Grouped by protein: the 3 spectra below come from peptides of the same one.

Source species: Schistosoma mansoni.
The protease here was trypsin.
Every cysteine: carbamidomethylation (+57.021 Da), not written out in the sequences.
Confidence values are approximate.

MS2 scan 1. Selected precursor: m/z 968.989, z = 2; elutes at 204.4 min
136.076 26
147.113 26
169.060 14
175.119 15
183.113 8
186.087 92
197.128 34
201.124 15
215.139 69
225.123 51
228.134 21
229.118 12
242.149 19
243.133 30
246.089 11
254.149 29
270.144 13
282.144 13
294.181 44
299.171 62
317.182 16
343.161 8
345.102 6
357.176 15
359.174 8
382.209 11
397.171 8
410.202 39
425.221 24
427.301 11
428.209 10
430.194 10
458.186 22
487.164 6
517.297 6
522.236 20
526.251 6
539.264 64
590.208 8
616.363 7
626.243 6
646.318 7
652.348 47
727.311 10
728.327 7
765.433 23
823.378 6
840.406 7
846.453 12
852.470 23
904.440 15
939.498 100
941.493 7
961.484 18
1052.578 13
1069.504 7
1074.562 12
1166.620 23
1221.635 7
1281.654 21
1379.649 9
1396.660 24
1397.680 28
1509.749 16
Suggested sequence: ELGQLDDNISSLLNMFK
Confidence: 99%
Annotation: y1+ 147.11, int. IS-H2O 183.11, int. GQ 186.09, int. IS 201.12, a2+ 215.14, b2-H2O+ 225.12, int. NI 228.13, int. LD 229.12, int. QL 242.15, b2+ 243.13, int. NM 246.09, b3-H2O+ 282.14, y2+ 294.18, int. LGQ 299.17, int. DNI 343.16, int. DDN 345.10, int. QLD 357.18, int. LNM 359.17, b4-H2O+ 410.20, y3+ 425.22, b4+ 428.21, int. DNIS 430.19, int. LDDN 458.19, y4-NH3+ 522.24, y4+ 539.26, y5+ 652.35, y6+ 765.43, y7+ 852.47, y8+ 939.50, y9+ 1052.58, y10+ 1166.62, y11+ 1281.65, y12-NH3+ 1379.65, y12+ 1396.66, y13+ 1509.75

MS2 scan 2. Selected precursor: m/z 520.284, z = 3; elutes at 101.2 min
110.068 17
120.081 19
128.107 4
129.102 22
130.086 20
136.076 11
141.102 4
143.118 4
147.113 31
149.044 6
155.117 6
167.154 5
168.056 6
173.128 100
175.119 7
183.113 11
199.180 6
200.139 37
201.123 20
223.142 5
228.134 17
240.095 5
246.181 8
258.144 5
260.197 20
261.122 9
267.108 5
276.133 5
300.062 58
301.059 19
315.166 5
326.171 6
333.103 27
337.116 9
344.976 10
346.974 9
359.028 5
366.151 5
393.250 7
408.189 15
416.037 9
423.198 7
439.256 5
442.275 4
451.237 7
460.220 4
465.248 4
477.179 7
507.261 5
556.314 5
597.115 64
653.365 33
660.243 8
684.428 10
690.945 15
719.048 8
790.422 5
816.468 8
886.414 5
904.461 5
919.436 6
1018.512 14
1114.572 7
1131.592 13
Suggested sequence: SLNILNNHPYFVK
Confidence: 99%
Annotation: imm(F) 120.08, y1-H2O+ 129.10, y1-NH3+ 130.09, imm(Y) 136.08, y1+ 147.11, a2+ 173.13, b2-H2O+ 183.11, b2+ 201.12, y2+ 246.18, b3+ 315.17, int. NNH 366.15, y3+ 393.25, int. PYF 408.19, int. PYFV 507.26, y4+ 556.31, y5+ 653.37, y6+ 790.42, y7+ 904.46, y8+ 1018.51, y9-NH3+ 1114.57, y9+ 1131.59

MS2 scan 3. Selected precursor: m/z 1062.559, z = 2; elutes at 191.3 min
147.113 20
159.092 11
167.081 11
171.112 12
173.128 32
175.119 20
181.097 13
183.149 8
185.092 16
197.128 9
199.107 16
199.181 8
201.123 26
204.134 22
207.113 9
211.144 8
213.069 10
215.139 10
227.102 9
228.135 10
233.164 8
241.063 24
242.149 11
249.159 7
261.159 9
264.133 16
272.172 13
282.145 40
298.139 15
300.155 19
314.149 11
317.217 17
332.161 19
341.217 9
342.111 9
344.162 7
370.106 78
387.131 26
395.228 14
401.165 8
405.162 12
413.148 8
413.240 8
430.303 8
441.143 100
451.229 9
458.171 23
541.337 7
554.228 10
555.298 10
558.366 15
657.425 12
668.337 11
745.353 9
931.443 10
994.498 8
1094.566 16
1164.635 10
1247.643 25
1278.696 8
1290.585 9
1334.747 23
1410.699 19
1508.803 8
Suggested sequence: SITPTTLYGECMLVQLIGK
Confidence: 99%
Annotation: y1+ 147.11, a2+ 173.13, b2+ 201.12, y2+ 204.13, y3+ 317.22, y4+ 430.30, y5-NH3+ 541.34, y5+ 558.37, y6+ 657.43, y11+ 1247.64, y12+ 1410.70

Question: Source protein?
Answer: Thioredoxin_16 domain-containing protein (A0A3Q0KFR7).

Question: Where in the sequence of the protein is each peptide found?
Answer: ELGQLDDNISSLLNMFK (60-76), SITPTTLYGECMLVQLIGK (274-292), SLNILNNHPYFVK (331-343).

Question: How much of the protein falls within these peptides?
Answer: They cover 13% of the protein, 49 of its 391 residues.